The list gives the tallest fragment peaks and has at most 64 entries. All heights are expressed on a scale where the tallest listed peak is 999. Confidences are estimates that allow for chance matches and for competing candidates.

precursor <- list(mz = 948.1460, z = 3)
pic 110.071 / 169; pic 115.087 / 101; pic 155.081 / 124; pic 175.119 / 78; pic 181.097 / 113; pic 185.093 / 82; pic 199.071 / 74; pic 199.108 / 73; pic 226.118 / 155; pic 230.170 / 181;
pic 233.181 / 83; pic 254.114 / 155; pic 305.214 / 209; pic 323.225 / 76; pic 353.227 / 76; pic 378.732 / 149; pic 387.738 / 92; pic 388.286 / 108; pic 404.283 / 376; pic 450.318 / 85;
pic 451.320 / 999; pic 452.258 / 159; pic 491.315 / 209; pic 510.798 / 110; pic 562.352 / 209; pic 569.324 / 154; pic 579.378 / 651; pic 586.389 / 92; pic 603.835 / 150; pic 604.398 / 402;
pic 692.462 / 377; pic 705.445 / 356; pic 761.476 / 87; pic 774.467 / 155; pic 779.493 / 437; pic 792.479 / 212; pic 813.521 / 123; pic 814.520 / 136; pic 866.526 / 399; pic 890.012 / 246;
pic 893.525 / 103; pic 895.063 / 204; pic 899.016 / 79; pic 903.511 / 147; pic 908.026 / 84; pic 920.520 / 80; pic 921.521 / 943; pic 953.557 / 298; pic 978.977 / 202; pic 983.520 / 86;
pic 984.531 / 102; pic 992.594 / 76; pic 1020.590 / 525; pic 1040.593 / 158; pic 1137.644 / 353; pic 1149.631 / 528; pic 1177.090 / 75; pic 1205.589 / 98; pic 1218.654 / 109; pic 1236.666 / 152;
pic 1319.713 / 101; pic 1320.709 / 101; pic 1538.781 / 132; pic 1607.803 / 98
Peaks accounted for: [(451.320, "y1"), (579.378, "y2"), (692.462, "y3"), (779.493, "y4"), (866.526, "y5"), (953.557, "y6"), (1040.593, "y7"), (1137.644, "y8"), (569.324, "y8^2"), (404.283, "b1"), (491.315, "b2"), (604.398, "b3"), (705.445, "b4"), (792.479, "b5"), (921.521, "b6"), (1020.590, "b7"), (1149.631, "b8"), (1236.666, "b9"), (1538.781, "b12"), (562.352, "y2-NH3"), (603.835, "y9-H3PO4^2"), (1320.709, "y10-H3PO4"), (586.389, "b3-H2O"), (774.467, "b5-H2O"), (903.511, "b6-H2O"), (1218.654, "b9-H2O"), (1607.803, "b13-H3PO4"), (893.525, "a6"), (992.594, "a7"), (185.093, "int. PS"), (305.214, "whole tag")]
Potential peptides: {"[TMTpro]-VSITSEVESTSNS[Phospho]PSSSSLQK[TMTpro]": 0.95}
Chemical formula: C103[13C]14H199N26[15N]4O48P
Calculated mass: 2841.4142 Da
Precursor mass error: +0.7 ppm
Protein's organism: Homo sapiens
Neutral mass: 2841.416 Da

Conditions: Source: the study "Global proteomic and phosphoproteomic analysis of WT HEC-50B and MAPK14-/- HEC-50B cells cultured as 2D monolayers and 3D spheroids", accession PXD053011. Species sampled: Homo sapiens. Recorded for this sample: strain: HEC-50B; material: cells; time: 12 days culture; extract: phosphopeptides (Fe-NTA enrichment); mixed conditions: wild type and MAPK14 knockout, 2D monolayer and 3D spheroid; fraction: 1. Protein cleavage by trypsin. Spectra from Orbitrap Exploris 480, fragmentation method HCD.